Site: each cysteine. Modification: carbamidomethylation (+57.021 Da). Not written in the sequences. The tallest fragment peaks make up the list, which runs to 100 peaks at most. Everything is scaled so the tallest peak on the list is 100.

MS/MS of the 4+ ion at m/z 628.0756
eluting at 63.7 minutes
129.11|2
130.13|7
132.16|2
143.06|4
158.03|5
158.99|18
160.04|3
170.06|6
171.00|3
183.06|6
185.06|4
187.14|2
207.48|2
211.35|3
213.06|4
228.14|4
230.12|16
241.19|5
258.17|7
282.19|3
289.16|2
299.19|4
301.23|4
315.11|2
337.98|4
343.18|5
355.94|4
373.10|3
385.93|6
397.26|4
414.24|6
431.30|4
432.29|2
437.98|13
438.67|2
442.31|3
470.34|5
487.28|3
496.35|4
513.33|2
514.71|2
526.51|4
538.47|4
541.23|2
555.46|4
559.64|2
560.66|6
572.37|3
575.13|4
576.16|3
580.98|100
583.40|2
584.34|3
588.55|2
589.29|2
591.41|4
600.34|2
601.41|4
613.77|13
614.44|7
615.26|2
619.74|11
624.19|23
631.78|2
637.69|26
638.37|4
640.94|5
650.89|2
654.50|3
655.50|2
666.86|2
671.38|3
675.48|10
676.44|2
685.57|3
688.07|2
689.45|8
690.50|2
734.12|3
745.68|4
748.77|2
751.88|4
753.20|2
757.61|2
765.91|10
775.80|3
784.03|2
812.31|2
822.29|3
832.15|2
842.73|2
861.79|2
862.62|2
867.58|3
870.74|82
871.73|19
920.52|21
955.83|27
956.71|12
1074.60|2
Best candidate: WADNIAVPIAIRDAEGKEEAANR
Probability: 99%
Alternatives: none in contention
PTMs: none; Calculated monoisotopic mass: 2508.2721 Da; Error: +0.5 ppm; Order not shown by the fragments: W1-A2, I9-E15, G16-K17, A20-R23
Matched peaks:
a(2)	230.12
b(2)	258.17
b(3)	373.10
y(4)	431.30
y(8)++	437.98
b(4)	487.28
y(16)+++	580.98
b(5)	600.34
y(17)+++	613.77
y(18)+++	637.69
y(19)+++	675.48
y(6)	689.45
y(6) iso1	690.50
b(8)	867.58
y(16)++	870.74
y(18)++	955.83

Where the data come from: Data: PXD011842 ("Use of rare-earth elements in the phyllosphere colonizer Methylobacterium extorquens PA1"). The sample was obtained from Methylorubrum extorquens PA1. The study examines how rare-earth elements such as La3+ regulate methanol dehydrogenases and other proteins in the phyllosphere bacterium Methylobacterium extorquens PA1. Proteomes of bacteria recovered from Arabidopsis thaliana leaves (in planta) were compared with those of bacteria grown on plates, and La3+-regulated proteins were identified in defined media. Sample details: strain: PA1; material: bacterial cells. Proteins were subjected to digestion with trypsin. Acquired on Orbitrap Fusion with HCD. Fragment tolerance: 0.5 m/z.